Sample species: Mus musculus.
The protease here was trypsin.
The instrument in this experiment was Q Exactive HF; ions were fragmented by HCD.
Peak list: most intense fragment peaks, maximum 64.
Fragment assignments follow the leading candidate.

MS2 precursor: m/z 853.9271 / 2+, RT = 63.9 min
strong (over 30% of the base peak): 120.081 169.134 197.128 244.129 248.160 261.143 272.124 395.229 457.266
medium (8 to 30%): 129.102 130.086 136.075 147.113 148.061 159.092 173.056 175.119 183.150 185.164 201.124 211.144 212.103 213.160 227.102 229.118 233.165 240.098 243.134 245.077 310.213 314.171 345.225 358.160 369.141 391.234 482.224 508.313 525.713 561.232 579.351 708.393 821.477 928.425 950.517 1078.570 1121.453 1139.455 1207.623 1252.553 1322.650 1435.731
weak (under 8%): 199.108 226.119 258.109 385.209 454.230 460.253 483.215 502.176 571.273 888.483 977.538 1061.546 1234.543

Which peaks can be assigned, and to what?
{"y(1) +K": 147.113, "y(2) +T": 248.160, "y(3) +F": 395.229, "y(4) +L": 508.313, "y(5) +A": 579.351, "y(6) +E": 708.393, "y(7) +L": 821.477, "y(8) +E": 950.517, "y(9) +Q": 1078.570, "y(10) +E": 1207.623, "y(11) +D": 1322.650, "y(12) +L": 1435.731, "b(2) +DG": 173.056, "b(3) +V": 272.124, "b(4) +L": 385.209, "y(1)-H2O": 129.102, "y(1)-NH3": 130.086, "y(9)-NH3": 1061.546, "b(5)-H2O": 482.224, "a(3)": 244.129, "internal-VL-CO": 185.164, "internal-LD-CO": 201.124, "internal-VL": 213.160, "internal-LD": 229.118, "internal-EQ-H2O": 240.098, "internal-EL": 243.134, "internal-DE": 245.077, "internal-EQ": 258.109, "internal-LEA": 314.171, "internal-LDE": 358.160, "internal-DEQE": 502.176, "Imm-F": 120.081}

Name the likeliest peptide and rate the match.
1) DGVLDEQELEALFTK (0.99)